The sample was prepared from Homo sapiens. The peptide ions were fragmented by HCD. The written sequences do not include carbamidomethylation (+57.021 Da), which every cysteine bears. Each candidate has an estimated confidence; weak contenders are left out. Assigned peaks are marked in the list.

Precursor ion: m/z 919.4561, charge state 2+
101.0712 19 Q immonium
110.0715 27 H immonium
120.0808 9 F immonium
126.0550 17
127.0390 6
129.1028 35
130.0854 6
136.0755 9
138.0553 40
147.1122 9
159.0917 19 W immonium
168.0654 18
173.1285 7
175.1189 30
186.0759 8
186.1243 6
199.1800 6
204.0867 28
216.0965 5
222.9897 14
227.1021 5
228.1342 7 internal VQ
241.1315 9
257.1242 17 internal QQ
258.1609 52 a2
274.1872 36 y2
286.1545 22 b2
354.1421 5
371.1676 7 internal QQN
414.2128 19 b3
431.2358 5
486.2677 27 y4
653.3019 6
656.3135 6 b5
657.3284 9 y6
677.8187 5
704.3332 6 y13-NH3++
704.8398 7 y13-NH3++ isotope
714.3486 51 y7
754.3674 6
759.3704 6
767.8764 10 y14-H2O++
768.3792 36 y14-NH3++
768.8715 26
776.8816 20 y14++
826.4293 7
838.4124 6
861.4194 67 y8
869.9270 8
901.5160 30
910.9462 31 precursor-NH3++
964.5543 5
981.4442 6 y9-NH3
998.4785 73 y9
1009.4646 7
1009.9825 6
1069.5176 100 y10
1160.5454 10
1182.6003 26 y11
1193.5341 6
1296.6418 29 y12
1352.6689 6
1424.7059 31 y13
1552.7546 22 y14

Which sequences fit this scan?
WVQQNIAHFGGNPDRV - confident, 99%